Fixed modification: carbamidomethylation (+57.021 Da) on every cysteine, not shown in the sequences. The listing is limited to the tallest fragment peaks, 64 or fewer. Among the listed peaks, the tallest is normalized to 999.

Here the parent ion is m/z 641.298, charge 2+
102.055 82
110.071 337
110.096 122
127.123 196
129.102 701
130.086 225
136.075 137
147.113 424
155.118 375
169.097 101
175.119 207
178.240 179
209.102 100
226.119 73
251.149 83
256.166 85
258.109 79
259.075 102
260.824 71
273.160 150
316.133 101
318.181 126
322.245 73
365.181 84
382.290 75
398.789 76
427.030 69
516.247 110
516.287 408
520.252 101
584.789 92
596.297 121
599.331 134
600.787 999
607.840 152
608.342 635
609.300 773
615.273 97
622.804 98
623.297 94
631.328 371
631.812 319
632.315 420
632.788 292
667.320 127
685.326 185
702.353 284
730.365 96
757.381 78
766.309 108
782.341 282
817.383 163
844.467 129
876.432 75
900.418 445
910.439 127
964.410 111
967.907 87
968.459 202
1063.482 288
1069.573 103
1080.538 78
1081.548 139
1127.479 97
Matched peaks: 175.119 -> y1+ | 516.287 -> y4+ | 702.353 -> y6+ | 817.383 -> y7+ | 964.410 -> y8+ | 1127.479 -> y9+ | 155.118 -> b1+ | 318.181 -> b2+ | 766.309 -> b6+ | 685.326 -> y6-NH3+ | 900.418 -> y8-CH4SO+ | 1063.482 -> y9-CH4SO+ | 516.247 -> b4-CH4SO+ | 127.123 -> a1+ | 609.300 -> precursor-CH4SO++ | 632.788 -> precursor-NH3++ | 136.075 -> immonium Y
Ranking:
- [Delta:H(2)C(2)]-KYM[Oxidation]DADQNVR: moderate

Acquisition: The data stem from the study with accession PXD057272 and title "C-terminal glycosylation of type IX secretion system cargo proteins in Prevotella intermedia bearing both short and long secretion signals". The origin of the sample is Prevotella intermedia ATCC 25611 = DSM 20706. The sample: strain: ATCC 25611; medium: brain-heart infusion and tryptic soy broth with hemin, vitamin K and cysteine; time: 24 h growth. Protease: trypsin. Instrument = Orbitrap Fusion Lumos.